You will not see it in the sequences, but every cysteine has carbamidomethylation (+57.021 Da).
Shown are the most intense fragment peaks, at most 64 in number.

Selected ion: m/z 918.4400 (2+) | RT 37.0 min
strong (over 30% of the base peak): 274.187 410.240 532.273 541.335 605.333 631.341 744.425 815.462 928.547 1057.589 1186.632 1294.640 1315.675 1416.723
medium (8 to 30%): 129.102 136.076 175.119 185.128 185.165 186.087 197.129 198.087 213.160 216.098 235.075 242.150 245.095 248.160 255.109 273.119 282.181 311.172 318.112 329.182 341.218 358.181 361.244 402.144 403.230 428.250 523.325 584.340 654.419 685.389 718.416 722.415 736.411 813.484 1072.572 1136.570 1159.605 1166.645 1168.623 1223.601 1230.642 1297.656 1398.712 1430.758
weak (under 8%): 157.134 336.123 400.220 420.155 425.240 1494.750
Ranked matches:
  ANSM[Oxidation]TEEELALVEEVR [99%]
Chemical formula: C75H126N20O31S
Monoisotopic mass: 1834.8619 Da
Precursor mass error: +2.0 ppm
Protein's organism: Thermoclostridium stercorarium
Precursor neutral mass: 1834.865 Da
Order taken from the database: A1-N2
Fragment ions:
y1	175.12
y2	274.19
y3	403.23
y4	532.27
y5	631.34
y6	744.43
y7	815.46
y8	928.55
y9	1057.59
y10	1186.63
y11	1315.68
y12	1416.72
b2	186.09
b3	273.12
b4	420.16
y10-H2O	1168.62
y11-H2O	1297.66
y12-H2O	1398.71
b3-H2O	255.11
b4-H2O	402.14
internal LA-CO	157.13
internal LA	185.13
internal SM[Oxidation]	235.08
internal SM[Oxidation]T-H2O	318.11
internal SM[Oxidation]T	336.12
Looks chimeric with: VIQSIASGM[Oxidation]DVLPM[Oxidation]ITK (2+, m/z 917.99): b2 213.16, y2 248.16, b3 341.22, y3 361.24, b4 428.25, b5 541.34, y5 605.33, y6 718.42, y10 1136.57, y11 1223.60, b12 1230.64, y12 1294.64, y14 1494.75

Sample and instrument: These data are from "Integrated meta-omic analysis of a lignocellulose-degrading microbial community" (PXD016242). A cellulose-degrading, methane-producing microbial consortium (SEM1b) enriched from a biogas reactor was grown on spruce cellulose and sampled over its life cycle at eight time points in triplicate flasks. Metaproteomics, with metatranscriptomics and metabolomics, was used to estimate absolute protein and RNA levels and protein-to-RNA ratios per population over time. Sample details: organism: SEM1b microbial consortium (Ruminiclostridium thermocellum, Coprothermobacter proteolyticus, Methanothermobacter thermautotrophicus and others); material: cells from culture; medium: spruce cellulose medium; time: 38 h. Protease for the digest: trypsin. Acquired on Q Exactive with HCD.